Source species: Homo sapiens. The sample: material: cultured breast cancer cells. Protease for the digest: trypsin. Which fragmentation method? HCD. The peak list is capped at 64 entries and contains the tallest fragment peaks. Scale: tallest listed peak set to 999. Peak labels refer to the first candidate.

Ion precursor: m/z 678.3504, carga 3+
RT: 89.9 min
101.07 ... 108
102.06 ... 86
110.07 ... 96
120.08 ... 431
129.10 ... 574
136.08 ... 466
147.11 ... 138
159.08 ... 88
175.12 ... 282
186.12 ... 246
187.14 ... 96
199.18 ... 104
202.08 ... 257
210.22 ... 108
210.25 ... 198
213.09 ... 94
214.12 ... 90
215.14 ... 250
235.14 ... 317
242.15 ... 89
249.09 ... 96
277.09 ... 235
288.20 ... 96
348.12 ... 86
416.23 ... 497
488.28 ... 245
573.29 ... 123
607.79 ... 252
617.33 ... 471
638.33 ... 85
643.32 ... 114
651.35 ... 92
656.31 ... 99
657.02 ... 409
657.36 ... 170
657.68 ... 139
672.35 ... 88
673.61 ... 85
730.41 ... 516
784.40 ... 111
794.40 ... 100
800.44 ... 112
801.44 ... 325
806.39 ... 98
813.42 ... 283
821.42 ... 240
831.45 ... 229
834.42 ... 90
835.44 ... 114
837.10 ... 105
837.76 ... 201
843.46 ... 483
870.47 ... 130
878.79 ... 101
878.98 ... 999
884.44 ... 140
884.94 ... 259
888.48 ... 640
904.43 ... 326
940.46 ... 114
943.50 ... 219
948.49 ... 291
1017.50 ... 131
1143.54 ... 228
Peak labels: y1+ 175.12 | y2+ 288.20 | y4+ 488.28 | y5+ 617.33 | y6+ 730.41 | y7+ 801.44 | y8+ 888.48 | y15++ 843.46 | y16++ 878.98 | y17++ 943.50 | b2+ 277.09 | b3+ 348.12 | b8+ 904.43 | b9+ 1017.50 | b10++ 573.29 | y8-H2O+ 870.47 | b2-CH4SO+ 213.09 | b11-H2O++ 607.79 | b12-H2O++ 643.32 | a2+ 249.09 | parent-CH4SO+++ 657.02 | parent-H2O+++ 672.35 | internal AS 159.08 | internal LQ 242.15 | immonium Q 101.07 | immonium E 102.06
Matches: {"M(ox)EASARLELQSALEAEIR": 0.99}
Modified residues: oxidation on M1
Mass error: +1.7 ppm
Matched intensity: 48%
Backbone bonds with an ion: 12 of 17
Protein match: Serine/threonine-protein kinase MRCK gamma (CDC42BPG, Q6DT37)
Protein positions: 737-754
Protein's organism: Homo sapiens
Measured neutral mass: 2032.029 Da